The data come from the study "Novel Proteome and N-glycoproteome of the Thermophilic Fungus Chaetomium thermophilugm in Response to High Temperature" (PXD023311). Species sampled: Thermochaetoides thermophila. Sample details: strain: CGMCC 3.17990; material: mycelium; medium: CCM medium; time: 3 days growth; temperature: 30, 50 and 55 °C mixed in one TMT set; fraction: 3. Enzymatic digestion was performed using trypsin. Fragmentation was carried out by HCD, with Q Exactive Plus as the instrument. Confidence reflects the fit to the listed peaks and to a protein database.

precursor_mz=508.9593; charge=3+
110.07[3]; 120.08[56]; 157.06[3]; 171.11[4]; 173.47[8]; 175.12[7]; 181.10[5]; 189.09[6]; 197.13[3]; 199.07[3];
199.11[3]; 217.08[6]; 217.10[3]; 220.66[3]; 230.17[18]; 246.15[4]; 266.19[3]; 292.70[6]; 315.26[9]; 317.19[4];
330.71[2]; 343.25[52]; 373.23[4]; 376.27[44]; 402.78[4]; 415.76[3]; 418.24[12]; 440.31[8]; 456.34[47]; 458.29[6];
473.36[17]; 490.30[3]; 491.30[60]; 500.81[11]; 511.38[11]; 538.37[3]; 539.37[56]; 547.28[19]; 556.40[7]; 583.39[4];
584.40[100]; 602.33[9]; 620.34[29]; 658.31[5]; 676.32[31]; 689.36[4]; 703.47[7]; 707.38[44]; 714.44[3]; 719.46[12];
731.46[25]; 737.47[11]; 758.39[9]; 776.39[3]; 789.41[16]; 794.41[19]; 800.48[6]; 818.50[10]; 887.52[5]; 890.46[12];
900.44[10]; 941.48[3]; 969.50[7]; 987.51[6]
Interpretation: [+229.1629]-ILQFSSEDK[+229.1629]
P(correct): 99%
PTMs: a TMT 6/10/11-plex tag on the N-terminus and a TMT 6/10/11-plex tag on K9 | Chemical formula: C63[13C]8H115N13[15N]2O21 | Precursor mass error: -2.6 ppm | Explained intensity: 63% | Bond coverage: 8 of 8 | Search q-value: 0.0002 | Source protein: Dtdp-4-dehydrorhamnose reductase-like protein (CTHT_0028600, G0S7S0) | Protein positions: 242-250 | Neutral mass: 1523.856 Da | Residues whose order the peaks leave open: none
Annotated peaks: 376.27 is y1, 491.30 is y2, 246.15 is y2 2+, 620.34 is y3, 707.38 is y4, 794.41 is y5, 941.48 is y6, 343.25 is b1, 456.34 is b2, 584.40 is b3, 731.46 is b4, 818.50 is b5, 602.33 is y3-H2O, 689.36 is y4-H2O, 776.39 is y5-H2O, 714.44 is b4-NH3, 800.48 is b5-H2O, 887.52 is b6-H2O, 315.26 is a1, 556.40 is a3, 703.47 is a4, 189.09 is internal-SE-CO, 199.07 is internal-SE-H2O, 217.08 is internal-SE, 120.08 is imm(F), 230.17 is tag ion
Another precursor seems to contribute: [+229.1629]-LPVPTLEETAAR, charge 3, m/z 509.30; its peaks: 175.12 is y1, 317.19 is y3, 418.24 is y4, 440.31 is b2, 539.37 is b3, 547.28 is y5, 676.32 is y6, 737.47 is b5, 789.41 is y7, 890.46 is y8, 987.51 is y9